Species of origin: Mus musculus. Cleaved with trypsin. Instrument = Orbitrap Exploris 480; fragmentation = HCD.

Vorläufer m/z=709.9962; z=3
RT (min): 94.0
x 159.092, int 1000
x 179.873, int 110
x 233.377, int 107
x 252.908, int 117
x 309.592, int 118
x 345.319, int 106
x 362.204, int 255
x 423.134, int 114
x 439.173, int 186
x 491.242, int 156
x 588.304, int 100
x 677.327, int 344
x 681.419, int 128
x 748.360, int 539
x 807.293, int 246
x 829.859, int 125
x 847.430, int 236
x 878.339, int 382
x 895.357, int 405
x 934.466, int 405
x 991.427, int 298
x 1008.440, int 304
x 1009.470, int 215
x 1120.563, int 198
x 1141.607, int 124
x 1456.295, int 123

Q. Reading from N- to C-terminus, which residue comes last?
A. K (lysine).

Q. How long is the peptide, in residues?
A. It has 18 residues.

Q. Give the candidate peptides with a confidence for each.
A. QEQAHDDAIWSVAWETNK, probability 99%

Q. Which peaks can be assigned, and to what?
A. {"y3": 362.204, "y4": 491.242, "y5": 677.327, "y6": 748.360, "y7": 847.430, "y8": 934.466, "b8": 895.357, "b9": 1008.440, "b17^2": 991.427, "b7-NH3": 807.293, "b8-NH3": 878.339, "b8-H2O^2": 439.173, "imm(W)": 159.092}

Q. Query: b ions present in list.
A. b8, b9 and b17.